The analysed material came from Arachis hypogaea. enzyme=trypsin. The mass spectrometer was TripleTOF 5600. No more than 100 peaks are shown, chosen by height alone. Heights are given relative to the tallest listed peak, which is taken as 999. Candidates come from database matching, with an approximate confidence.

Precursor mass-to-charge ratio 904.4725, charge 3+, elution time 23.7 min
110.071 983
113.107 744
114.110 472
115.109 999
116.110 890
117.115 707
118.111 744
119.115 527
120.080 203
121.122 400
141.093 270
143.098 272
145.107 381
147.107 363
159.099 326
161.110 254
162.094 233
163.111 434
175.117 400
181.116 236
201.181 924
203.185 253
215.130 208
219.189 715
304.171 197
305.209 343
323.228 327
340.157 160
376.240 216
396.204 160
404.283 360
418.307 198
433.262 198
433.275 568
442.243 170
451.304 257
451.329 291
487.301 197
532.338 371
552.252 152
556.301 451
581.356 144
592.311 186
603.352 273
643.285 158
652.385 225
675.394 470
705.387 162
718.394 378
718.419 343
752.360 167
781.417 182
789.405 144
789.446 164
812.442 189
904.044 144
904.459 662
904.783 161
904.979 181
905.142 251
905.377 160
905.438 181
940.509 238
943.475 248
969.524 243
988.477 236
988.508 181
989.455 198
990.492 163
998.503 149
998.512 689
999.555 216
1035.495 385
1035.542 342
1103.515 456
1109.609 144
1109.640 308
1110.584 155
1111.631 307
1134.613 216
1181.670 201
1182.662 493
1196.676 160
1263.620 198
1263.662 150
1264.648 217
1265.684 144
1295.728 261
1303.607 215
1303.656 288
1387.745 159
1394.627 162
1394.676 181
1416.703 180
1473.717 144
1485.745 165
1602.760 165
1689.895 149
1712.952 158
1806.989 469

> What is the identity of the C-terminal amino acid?
Arginine, i.e. R.

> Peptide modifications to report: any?
Yes, record an iTRAQ 8-plex tag on the N-terminus.

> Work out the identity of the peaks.
175.117,y1
988.477,y9
1103.515,y10
552.252,y10^2+
1303.607,y12
1416.703,y13
675.394,b4
812.442,b5
998.512,b7
556.301,b8^2+
1182.662,b9
1295.728,b10
110.071,imm H
113.107,reporter
114.110,reporter
115.109,reporter
116.110,reporter
117.115,reporter
118.111,reporter
119.115,reporter
121.122,reporter

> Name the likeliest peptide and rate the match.
(+304.21)-AVAEHGELALITVDGPQATTEER (0.95)

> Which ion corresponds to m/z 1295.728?
m/z 1295.728 corresponds to b10, i.e. the first 10 residues (AVAEHGELAL), charge 1+.

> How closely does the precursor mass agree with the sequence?
-4.6 ppm, based on a calculated m/z of 904.4766.

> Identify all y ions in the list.
y1, y9, y10, y12 and y13.

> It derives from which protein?
Uncharacterized protein (Ahy_B06g080848, A0A444YJA2), residues 775 to 797; the same sequence is also encoded elsewhere (other genes: 1).